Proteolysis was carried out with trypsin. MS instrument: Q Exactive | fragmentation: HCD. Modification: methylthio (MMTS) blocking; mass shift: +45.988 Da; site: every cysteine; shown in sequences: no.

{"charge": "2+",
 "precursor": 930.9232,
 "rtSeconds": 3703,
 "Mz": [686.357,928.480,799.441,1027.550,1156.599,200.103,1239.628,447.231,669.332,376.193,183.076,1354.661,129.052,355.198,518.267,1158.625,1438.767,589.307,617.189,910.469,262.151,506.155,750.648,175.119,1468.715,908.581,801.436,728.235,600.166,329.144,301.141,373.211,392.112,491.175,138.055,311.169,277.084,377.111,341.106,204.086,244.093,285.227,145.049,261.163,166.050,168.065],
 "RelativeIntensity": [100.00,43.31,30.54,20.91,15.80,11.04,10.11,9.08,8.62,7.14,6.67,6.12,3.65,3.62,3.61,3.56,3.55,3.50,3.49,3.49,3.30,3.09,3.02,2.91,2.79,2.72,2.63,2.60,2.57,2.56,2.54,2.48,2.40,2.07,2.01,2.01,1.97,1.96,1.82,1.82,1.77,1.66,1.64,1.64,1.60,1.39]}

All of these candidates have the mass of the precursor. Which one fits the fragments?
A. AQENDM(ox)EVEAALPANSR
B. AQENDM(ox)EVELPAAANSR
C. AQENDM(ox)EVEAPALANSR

The answer is B. Number of matched b and y ions: 10 for A, 13 for B and 10 for C.

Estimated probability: 99%
Peak identities:
y7 686.36
y9 928.48
y8 799.44
y10 1027.55
y11 1156.60
b2 200.10
y12-CH4SO 1239.63
y4 447.23
y7-NH3 669.33
y3 376.19
b2-NH3 183.08
y13-CH4SO 1354.66
y5 518.27
y6 589.31
y9-H2O 910.47
y2 262.15
internal ENDM(ox) 506.16
y1 175.12
b3 329.14
internal DM(ox)E 392.11
internal PAAA 311.17
internal M(ox)E 277.08
internal NDM(ox) 377.11
internal EN 244.09